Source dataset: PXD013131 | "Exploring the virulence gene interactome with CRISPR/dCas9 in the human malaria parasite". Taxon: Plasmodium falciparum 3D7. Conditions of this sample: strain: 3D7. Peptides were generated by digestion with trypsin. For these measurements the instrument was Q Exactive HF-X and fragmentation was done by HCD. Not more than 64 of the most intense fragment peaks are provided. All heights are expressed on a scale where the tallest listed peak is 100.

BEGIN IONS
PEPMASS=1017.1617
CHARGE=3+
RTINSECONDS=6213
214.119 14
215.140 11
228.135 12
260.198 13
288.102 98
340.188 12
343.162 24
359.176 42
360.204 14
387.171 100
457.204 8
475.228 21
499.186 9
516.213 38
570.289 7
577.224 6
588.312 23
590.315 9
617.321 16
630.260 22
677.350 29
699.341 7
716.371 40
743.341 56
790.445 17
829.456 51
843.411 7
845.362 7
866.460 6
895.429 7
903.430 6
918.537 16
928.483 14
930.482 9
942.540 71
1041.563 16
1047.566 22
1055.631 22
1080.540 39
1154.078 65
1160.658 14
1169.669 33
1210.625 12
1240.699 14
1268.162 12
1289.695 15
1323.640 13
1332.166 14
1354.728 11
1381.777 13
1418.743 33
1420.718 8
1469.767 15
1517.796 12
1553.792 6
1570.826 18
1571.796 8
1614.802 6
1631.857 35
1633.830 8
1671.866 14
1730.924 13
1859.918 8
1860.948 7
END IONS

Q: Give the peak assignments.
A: 387.171 = b3, 288.102 = b2, 1154.078 = y20 2+, 743.341 = b6, 359.176 = a3, 1080.540 = y19 2+, 516.213 = b4, 1631.857 = y14, 1418.743 = y12, 677.350 = y6, 343.162 = int NVE, 630.260 = b5, 1047.566 = y9, 790.445 = y7, 918.537 = y8, 1289.695 = y11, 1332.166 = y23 2+, 214.119 = int NV, 1160.658 = y10, 1730.924 = y15, 260.198 = y2, 1323.640 = y23-NH3 2+, 1517.796 = y13, 228.135 = int NI, 1210.625 = y21 2+, 499.186 = b4-NH3, 930.482 = y16 2+, 590.315 = y5, 457.204 = int NVEN

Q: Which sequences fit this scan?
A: (ac)-MNVENIFGNEEVNVEEIEKLSNSEIK (0.99)